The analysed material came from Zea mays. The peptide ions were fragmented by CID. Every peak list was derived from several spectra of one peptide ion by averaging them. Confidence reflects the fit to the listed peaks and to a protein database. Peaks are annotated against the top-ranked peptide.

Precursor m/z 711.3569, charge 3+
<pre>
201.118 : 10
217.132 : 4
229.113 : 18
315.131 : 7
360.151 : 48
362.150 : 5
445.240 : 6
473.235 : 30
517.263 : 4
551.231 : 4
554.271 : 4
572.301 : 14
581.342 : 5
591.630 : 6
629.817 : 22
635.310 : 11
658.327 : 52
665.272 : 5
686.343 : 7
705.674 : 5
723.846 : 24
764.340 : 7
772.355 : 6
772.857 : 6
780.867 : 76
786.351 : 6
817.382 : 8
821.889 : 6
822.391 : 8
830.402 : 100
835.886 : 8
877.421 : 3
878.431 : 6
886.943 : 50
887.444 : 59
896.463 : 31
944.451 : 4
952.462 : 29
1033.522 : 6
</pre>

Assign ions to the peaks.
{"y(5)": 581.342, "y(8) +PSM": 896.463, "y(9) +H": 1033.522, "y(9)++": 517.263, "y(11)++ +PQ": 629.817, "y(12)++ +G": 658.327, "y(13)++ +M": 723.846, "y(14)++ +N": 780.867, "y(15)++ +V": 830.402, "y(16)++ +I": 886.943, "y(16)+++": 591.630, "y(17)++ +M": 952.462, "y(17)+++": 635.310, "b(2) +DL": 229.113, "b(3) +M": 360.151, "b(4) +I": 473.235, "b(5) +V": 572.301, "b(6) +N": 686.343, "b(7) +M": 817.382, "y(14)-NH3++": 772.355, "y(15)-NH3++": 821.889, "a(2)": 201.118, "a(4)": 445.240, "p-NH3+++": 705.674, "y(14)-NH3++ isotope": 772.857, "y(15)-NH3++ isotope": 822.391, "y(16)++ isotope": 887.444}

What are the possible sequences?
DLMIVNMGPQHPSMHGVLR (very high)